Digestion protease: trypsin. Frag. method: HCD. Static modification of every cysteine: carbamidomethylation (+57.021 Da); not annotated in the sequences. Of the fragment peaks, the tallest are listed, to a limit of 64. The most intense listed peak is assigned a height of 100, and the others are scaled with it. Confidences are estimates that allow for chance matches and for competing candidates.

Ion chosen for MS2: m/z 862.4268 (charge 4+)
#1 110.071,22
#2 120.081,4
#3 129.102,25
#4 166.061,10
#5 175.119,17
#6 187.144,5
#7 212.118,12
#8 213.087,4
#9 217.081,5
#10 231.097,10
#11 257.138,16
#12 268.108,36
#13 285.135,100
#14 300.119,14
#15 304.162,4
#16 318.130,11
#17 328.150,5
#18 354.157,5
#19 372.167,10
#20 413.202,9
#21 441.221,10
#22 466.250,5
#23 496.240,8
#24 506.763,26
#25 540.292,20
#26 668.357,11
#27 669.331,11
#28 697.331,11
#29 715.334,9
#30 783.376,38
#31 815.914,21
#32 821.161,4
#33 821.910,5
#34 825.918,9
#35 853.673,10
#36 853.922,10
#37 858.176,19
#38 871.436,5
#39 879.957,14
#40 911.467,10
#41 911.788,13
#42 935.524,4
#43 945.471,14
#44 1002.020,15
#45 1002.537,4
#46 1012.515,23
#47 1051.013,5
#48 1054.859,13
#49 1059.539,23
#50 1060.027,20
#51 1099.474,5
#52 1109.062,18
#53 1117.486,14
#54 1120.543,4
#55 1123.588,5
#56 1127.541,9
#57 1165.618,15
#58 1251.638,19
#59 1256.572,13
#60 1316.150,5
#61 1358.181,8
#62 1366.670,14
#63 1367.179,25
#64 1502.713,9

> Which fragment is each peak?
| m/z | ion |
|---|---|
| 175.119 | y_1 +R |
| 304.162 | y_2 +E |
| 441.221 | y_3 +H |
| 540.292 | y_4 +V |
| 669.331 | y_5 +E |
| 783.376 | y_6 +N |
| 911.467 | y_7 +K |
| 1012.515 | y_8 +T |
| 506.763 | y_8 2+ |
| 1127.541 | y_9 +D |
| 1256.572 | y_10 +E |
| 1502.713 | y_12 +FV |
| 815.914 | y_13 2+ +K |
| 879.957 | y_14 2+ +K |
| 945.471 | y_15 2+ +M |
| 1002.020 | y_16 2+ +L |
| 668.357 | y_16 3+ |
| 1059.539 | y_17 2+ +D |
| 1109.062 | y_18 2+ +V |
| 1165.618 | y_19 2+ +L |
| 1251.638 | y_21 2+ +GD |
| 1316.150 | y_22 2+ +E |
| 1366.670 | y_23 2+ +T |
| 1054.859 | y_27 3+ |
| 285.135 | b_2 +FH |
| 372.167 | b_3 +S |
| 715.334 | b_6 +ETL |
| 1117.486 | b_10 |
| 871.436 | y_14-NH3 2+ |
| 1051.013 | y_17-NH3 2+ |
| 1358.181 | y_23-NH3 2+ |
| 354.157 | b_3-H2O |
| 697.331 | b_6-H2O |
| 1099.474 | b_10-H2O |
| 257.138 | a_2 |
| 858.176 | p-NH3 4+ |
| 213.087 | internal ET-H2O |
| 217.081 | internal SE |
| 231.097 | internal ET |
| 300.119 | internal SET-H2O |
| 318.130 | internal SET |
| 110.071 | immonium H |
| 120.081 | immonium F |
| 1367.179 | y_23 2+ M+1 |

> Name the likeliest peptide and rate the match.
FHSETLTEGDLVDLMKKFVEDTKNEVHER, probability 99%

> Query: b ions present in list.
b2, b3, b6 and b10.

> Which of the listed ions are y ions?
y1, y2, y3, y4, y5, y6, y7, y8, y9, y10, y12, y13, y14, y15, y16, y17, y18, y19, y21, y22, y23 and y27.

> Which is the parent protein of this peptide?
Carbonyl reductase [NADPH] 3 (CBR3, O75828), residues 158 to 186.